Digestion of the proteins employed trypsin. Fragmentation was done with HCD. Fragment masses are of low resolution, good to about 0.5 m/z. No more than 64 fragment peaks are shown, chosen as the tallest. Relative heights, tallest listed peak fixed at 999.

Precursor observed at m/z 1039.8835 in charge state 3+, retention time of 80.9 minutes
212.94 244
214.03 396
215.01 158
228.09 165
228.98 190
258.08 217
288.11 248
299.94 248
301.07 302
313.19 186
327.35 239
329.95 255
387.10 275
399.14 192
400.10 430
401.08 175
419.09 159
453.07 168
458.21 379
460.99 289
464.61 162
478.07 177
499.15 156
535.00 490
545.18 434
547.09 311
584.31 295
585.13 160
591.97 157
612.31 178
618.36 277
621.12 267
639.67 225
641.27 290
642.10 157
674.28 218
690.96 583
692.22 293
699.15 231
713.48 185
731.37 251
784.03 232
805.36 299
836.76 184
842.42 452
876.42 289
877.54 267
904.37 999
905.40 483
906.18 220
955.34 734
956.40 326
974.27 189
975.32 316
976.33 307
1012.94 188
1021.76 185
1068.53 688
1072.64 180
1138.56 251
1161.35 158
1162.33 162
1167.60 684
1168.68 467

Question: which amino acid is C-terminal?
It is arginine (R).

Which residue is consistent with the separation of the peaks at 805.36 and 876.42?
The spacing comes out at 71.06. That corresponds to alanine (A), residue mass 71.04.

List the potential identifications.
AIDREQEILVNVADIVSNVYAMESAVLR
Posterior probability: 0.99

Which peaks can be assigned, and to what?
y2 288.11 | y3 387.10 | y4 458.21 | y5 545.18 | y6 674.28 | y7 805.36 | y8 876.42 | y10 1138.56 | b7 842.42 | b8 955.34 | b9 1068.53 | b9²⁺ 535.00 | b10 1167.60 | b10²⁺ 584.31 | b11²⁺ 641.27 | b12²⁺ 690.96 | b14²⁺ 784.03 | b8 13C 956.40 | b10 13C 1168.68

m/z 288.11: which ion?
You are looking at y2 at m/z 288.11, which corresponds to the last 2 residues (LR), charge 1+.

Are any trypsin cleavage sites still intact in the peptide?
Missed cleavages: 1; C-terminal to R4.

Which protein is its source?
Probable acyl-CoA dehydrogenase (fadE, O32176), residues 482 to 509.

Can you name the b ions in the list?
b7, b8, b9, b10, b11, b12 and b14.